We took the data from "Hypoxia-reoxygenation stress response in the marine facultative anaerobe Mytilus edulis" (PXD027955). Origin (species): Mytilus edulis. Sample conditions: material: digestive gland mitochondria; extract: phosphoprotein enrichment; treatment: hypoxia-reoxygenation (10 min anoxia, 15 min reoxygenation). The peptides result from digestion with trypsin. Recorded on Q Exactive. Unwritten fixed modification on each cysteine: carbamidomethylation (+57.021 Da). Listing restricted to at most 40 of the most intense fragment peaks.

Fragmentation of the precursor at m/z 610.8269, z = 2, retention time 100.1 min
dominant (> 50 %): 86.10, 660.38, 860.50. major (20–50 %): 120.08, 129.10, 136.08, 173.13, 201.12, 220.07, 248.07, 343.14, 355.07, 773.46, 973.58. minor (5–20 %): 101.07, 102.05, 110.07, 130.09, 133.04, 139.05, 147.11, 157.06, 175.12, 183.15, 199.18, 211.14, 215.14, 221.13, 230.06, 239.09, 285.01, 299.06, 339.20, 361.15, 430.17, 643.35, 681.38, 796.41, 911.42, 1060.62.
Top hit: CSLSLPLQFR 0.99
Modified residues: only the fixed ones
Formula: C54H89N15O15S
Precursor error: +0.8 ppm
Matched intensity: 74%
Bonds covered: 6 of 9
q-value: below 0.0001
Observed mass: 1219.639 Da
Order not shown by the fragments: P6-F9
Fragment assignments: [(660.38, "y5"), (86.10, "Imm-L/I"), (860.50, "y7"), (120.08, "Imm-F"), (173.13, "int(SL-28)"), (973.58, "y8"), (248.07, "b2"), (343.14, "b3-18"), (220.07, "a2"), (201.12, "int(SL)"), (773.46, "y6"), (175.12, "y1"), (133.04, "a1"), (430.17, "b4-18"), (230.06, "b2-18"), (101.07, "Imm-Q"), (361.15, "b3"), (643.35, "y5-17"), (1060.62, "y9"), (339.20, "int(PLQ)"), (183.15, "int(LP-28)"), (211.14, "int(LP)")]